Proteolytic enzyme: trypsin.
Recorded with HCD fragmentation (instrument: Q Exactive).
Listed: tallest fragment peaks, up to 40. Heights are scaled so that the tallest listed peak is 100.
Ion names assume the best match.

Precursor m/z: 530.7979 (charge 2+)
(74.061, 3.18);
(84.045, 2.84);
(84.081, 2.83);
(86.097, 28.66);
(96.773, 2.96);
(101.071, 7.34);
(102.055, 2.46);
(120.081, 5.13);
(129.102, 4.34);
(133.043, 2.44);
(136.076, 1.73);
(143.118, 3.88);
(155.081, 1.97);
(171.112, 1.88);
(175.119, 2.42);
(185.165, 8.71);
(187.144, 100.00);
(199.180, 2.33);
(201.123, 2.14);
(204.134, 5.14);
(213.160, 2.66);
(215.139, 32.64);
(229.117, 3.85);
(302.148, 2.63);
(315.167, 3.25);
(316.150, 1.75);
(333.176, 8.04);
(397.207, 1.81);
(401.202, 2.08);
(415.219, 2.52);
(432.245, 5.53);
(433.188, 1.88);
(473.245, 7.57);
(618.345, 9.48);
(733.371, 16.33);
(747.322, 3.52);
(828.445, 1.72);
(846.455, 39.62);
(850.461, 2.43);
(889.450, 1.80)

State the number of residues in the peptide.
Residue count: 10.

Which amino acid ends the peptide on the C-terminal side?
K, that is, lysine.

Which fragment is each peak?
204.13 (y2); 333.18 (y3); 432.25 (y4); 618.35 (y6); 733.37 (y7); 846.46 (y8); 215.14 (b2); 129.10 (y1-H2O); 315.17 (y3-H2O); 316.15 (y3-NH3); 415.22 (y4-NH3); 828.45 (y8-H2O); 74.06 (a1); 187.14 (a2); 201.12 (internal-ID-CO); 229.12 (internal-ID); 401.20 (internal-DSVV); 84.05 (imm. E-H2O); 84.08 (imm. K-NH3); 86.10 (imm. L/I); 102.06 (imm. E)

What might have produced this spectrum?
{"TIIDSVVEGK": "almost certain, 99%"}